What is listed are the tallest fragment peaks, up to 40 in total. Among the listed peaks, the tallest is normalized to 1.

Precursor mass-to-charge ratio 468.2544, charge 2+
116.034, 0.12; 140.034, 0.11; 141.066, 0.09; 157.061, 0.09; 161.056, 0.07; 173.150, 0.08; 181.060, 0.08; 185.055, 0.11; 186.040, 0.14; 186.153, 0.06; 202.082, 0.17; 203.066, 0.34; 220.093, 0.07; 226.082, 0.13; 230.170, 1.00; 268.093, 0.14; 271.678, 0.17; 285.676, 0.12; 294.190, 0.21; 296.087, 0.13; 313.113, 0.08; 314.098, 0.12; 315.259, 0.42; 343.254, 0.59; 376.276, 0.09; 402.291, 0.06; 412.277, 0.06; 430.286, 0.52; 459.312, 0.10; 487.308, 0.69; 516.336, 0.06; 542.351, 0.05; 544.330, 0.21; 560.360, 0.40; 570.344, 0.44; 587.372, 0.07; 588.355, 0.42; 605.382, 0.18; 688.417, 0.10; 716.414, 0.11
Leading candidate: (+229.16)-ISGTQNS [probable]
Mods: a TMT 6/10/11-plex tag on the N-terminus; Formula: C35[13C]4H67N10[15N]O15; Intensity explained: 67%; Protein's organism: Pisum sativum; Observed mass: 934.494 Da; Residues whose order the peaks leave open: N6-S7
Labelled peaks:
y2: 220.093
b1: 343.254
b2: 430.286
b3: 487.308
b4: 588.355
b5: 716.414
y2-18: 202.082
y2-17: 203.066
b2-18: 412.277
b4-18: 570.344
a1: 315.259
a2: 402.291
a3: 459.312
a4: 560.360
a5: 688.417
whole tag: 230.170

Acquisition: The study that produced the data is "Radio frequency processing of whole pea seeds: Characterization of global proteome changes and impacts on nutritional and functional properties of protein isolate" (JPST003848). The sample under study is from Lathyrus oleraceus subsp. oleraceus. Experimental condition: material: seed protein isolate. enzyme=trypsin. Instrument: Q Exactive (fragmentation by HCD).